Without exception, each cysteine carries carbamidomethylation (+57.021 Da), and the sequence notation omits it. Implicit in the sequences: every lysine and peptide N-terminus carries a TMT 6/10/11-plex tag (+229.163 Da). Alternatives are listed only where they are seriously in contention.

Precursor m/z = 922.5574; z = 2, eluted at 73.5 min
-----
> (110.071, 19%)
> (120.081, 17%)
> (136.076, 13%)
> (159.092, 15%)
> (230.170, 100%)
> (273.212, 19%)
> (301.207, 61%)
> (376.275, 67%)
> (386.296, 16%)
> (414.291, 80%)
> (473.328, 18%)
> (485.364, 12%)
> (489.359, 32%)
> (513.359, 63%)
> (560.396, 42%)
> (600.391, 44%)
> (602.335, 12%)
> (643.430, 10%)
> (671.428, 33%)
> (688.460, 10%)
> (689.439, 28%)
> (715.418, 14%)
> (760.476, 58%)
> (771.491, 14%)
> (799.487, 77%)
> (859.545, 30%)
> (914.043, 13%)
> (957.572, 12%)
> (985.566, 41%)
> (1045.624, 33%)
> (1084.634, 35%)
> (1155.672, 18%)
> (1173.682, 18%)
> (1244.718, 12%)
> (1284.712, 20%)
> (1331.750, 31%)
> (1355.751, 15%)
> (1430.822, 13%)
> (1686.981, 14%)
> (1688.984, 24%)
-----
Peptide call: ALVSAQWVAEALK, 99%
Modifications: only the fixed ones; Chemical formula: C80[13C]8H144N18[15N]2O22; Monoisotopic mass: 1843.0973 Da; Mass error: +1.6 ppm; Bonds covered: 12 of 12; Species: Mus musculus; Precursor neutral mass: 1843.100 Da
Annotated peaks: 159.092: immonium W | 230.170: intact tag | 273.212: a1 | 301.207: b1 | 376.275: y1 | 386.296: a2 | 414.291: b2 | 485.364: a3 | 489.359: y2 | 513.359: b3 | 560.396: y3 | 600.391: b4 | 643.430: a5 | 671.428: b5 | 689.439: y4 | 760.476: y5 | 771.491: a6 | 799.487: b6 | 859.545: y6 | 914.043: precursor-NH3²⁺ | 957.572: a7 | 985.566: b7 | 1045.624: y7 | 1084.634: b8 | 1155.672: b9 | 1173.682: y8 | 1244.718: y9 | 1284.712: b10 | 1331.750: y10 | 1355.751: b11 | 1430.822: y11

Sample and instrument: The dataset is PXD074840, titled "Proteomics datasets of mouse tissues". The biological material was derived from Mus musculus. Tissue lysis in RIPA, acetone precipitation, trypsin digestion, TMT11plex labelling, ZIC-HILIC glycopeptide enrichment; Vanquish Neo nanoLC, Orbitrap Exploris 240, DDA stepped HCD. Recorded for this sample: strain: C57BL/6N; sex: male and female mixed in TMT set. Digested with trypsin. Instrument: Orbitrap Exploris 240 (fragmentation by HCD).